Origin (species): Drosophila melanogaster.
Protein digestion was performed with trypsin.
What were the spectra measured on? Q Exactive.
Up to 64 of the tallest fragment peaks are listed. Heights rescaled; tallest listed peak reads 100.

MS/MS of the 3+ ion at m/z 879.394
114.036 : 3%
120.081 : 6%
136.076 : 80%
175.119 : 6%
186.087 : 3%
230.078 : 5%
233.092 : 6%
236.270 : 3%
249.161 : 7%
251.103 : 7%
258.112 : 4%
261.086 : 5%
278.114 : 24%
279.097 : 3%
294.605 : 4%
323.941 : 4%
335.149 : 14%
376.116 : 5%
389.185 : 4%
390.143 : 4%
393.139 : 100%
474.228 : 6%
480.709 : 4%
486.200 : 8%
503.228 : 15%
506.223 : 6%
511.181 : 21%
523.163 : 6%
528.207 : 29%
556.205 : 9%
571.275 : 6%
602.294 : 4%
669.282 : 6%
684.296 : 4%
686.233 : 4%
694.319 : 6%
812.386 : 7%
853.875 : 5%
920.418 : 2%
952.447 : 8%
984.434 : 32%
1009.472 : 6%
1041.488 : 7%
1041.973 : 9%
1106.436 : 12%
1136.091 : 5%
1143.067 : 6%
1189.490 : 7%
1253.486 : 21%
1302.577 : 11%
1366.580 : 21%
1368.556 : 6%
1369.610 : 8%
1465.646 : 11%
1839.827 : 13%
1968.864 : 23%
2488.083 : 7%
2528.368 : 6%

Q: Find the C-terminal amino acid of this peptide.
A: Arginine, symbol R.

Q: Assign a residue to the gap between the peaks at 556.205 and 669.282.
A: Gap: 113.077 | Match: leucine or isoleucine (L/I) | Residue mass: 113.084

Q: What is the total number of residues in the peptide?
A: A total of 22 residues.

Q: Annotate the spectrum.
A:
175.119  y1+
335.149  y2+
571.275  y4+
1106.436  y9+
1253.486  y10+
1366.580  y11+
1465.646  y12+
1839.827  y15+
920.418  y15++
984.434  y17++
278.114  b2+
393.139  b3+
556.205  b4+
669.282  b5+
812.386  y7-CH4SO+
1302.577  y11-CH4SO+
261.086  b2-NH3+
376.116  b3-NH3+
528.207  a4+
230.078  ND internal
251.103  DY-CO internal
279.097  DY internal
389.185  IGAM(ox) internal
390.143  GAM(ox)N internal
506.223  NDYI internal
120.081  imm(F)
136.076  imm(Y)

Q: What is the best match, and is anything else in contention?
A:
1. YNDYIGAM(ox)NLVLFDDAM(ox)SHVC(cam)R [0.99]

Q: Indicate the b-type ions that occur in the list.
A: b2, b3, b4 and b5.

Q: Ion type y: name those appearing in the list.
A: y1, y2, y4, y9, y10, y11, y12, y15 and y17.